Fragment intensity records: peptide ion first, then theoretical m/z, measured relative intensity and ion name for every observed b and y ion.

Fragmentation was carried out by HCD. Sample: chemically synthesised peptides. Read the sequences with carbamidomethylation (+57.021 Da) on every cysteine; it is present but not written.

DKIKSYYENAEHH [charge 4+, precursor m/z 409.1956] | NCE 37
147.071/39 y2^2
156.077/999 y1
203.091/11 y5^3
244.129/179 b2
247.111/38 y4^2
293.136/133 y2
357.213/127 b3
368.205/10 b6^2
422.178/110 y3
485.308/24 b4
493.215/71 y4
514.258/42 b8^2
572.340/10 b5
671.320/22 b11^2
735.404/40 b6
736.301/24 y6
898.467/28 b7

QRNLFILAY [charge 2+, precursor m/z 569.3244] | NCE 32
182.081/596 y1
253.118/420 y2
256.651/22 b4^2
285.167/15 b2
330.185/148 b5^2
366.202/35 y3
386.727/132 b6^2
399.210/19 b3
443.269/31 b7^2
478.787/6 b8^2
479.286/6 y4
512.294/111 b4
659.362/548 b5
739.439/4 y6
772.446/999 b6
885.531/427 b7
956.568/166 b8

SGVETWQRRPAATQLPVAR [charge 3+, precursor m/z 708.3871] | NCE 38
145.061/118 b2
175.119/999 y1
244.129/326 b3
442.277/430 y4
550.783/233 b9^2
590.352/110 y11^2
683.420/110 y6
720.871/163 b13^2
784.468/118 y7
784.900/464 b14^2
841.442/361 b15^2
855.505/141 y8
939.503/291 b17^2
944.458/138 b8
975.021/139 b18^2
1023.595/513 y10

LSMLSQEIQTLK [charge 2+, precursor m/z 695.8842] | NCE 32
147.113/131 y1
201.123/329 b2
260.197/80 y2
332.164/306 b3
361.245/218 y3
445.248/42 b4
473.764/21 y8^2
489.303/226 y4
530.306/22 y9^2
532.280/17 b5
595.826/17 y10^2
602.387/203 y5
639.342/5 y11^2
660.339/9 b6
731.430/228 y6
789.381/29 b7
859.488/226 y7
902.465/11 b8
946.520/999 y8
1059.604/352 y9
1131.571/5 b10
1190.645/112 y10
1277.677/86 y11

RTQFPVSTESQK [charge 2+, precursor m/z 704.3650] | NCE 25
147.113/538 y1
275.171/289 y2
362.203/858 y3
386.215/134 b3
491.246/219 y4
523.767/45 b9^2
533.283/730 b4
567.283/124 b10^2
592.294/195 y5
631.312/50 b11^2
679.326/452 y6
729.404/726 b6
816.436/349 b7
875.447/495 y8
917.484/279 b8
1046.526/999 b9
1133.559/497 b10
1251.622/52 y11
1261.617/674 b11

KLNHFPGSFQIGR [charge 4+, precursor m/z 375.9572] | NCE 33
165.101/59 b4^3
173.116/27 y3^2
175.119/462 y1
232.140/990 y2
237.145/8 y4^2
242.186/16 b2
247.148/25 b4^2
320.682/79 b5^2
345.224/999 y3
354.195/12 y6^2
356.229/21 b3
369.208/45 b6^2
397.719/169 b7^2
431.233/18 y8^2
441.235/370 b8^2
473.283/157 y4
493.288/209 b4
514.769/47 b9^2
620.352/11 y5
640.357/238 b5
707.383/14 y6
764.405/13 y7
794.431/29 b7
881.463/82 b8
1028.531/13 b9

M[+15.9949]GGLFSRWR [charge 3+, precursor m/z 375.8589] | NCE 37
175.119/928 y1
205.064/34 b2
259.153/67 y3^2
302.669/499 y4^2
361.198/480 y2
376.204/999 y5^2
432.746/187 y6^2
461.256/187 y7^2
489.767/166 y8^2
517.299/48 y3
604.331/64 y4

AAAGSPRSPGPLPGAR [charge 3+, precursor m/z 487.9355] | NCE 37
143.081/439 b2
175.119/233 y1
200.619/64 y4^2
214.119/74 b3
303.178/45 y3
358.172/24 b5
382.724/16 y8^2
398.209/18 b9^2
400.230/391 y4
504.291/17 y10^2
513.314/19 y5
552.817/371 y11^2
596.333/138 y12^2
610.367/61 y6
624.844/544 y13^2
660.363/999 y14^2
667.389/46 y7
695.881/146 y15^2
698.358/17 b8
764.441/255 y8
851.473/154 y9

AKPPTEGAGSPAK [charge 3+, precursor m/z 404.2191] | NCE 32
147.113/340 y1
158.105/22 y3^2
200.139/287 b2
218.150/156 y2
265.650/21 y6^2
297.192/118 b3
315.203/999 y3
402.235/150 y4
448.727/40 b10^2
457.733/155 y10^2
459.256/547 y5
495.293/51 b5
497.254/125 b11^2
506.259/445 y11^2
530.293/184 y6
570.306/32 y12^2
587.315/506 y7
681.357/87 b7
716.357/195 y8
809.415/30 b9
817.405/110 y9
896.447/39 b10
914.458/139 y10

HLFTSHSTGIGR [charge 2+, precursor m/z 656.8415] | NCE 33
175.119/69 y1
232.140/33 y2
251.150/837 b2
364.196/29 y7^2
398.219/108 b3
402.246/17 y4
407.712/26 y8^2
458.236/56 y9^2
484.733/25 b9^2
499.266/24 b4
503.294/44 y5
531.770/95 y10^2
586.298/31 b5
588.312/143 y11^2
590.326/116 y6
727.385/142 y7
810.389/18 b7
814.417/177 y8
915.464/362 y9
1062.533/999 y10
1175.617/204 y11

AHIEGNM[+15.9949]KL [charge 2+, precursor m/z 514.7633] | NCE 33
132.102/13 y1
209.103/999 b2
260.197/105 y2
322.187/242 b3
385.169/16 b7^2
407.232/36 y3
451.230/70 b4
479.245/112 y8^2
508.251/26 b5
521.275/14 y4
578.297/89 y5
622.294/117 b6
707.339/174 y6
769.330/70 b7
820.423/303 y7

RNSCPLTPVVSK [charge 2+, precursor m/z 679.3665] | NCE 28
147.113/221 y1
234.145/737 y2
333.213/453 y3
358.183/16 b3
364.679/24 b6^2
415.203/318 b7^2
463.729/155 b8^2
513.263/188 b9^2
518.214/157 b4
529.334/529 y5
562.798/55 b10^2
630.382/50 y6
728.351/207 b6
829.398/999 b7
840.519/63 y8
1025.520/681 b9
1124.588/652 b10
1201.625/21 y11
1211.620/151 b11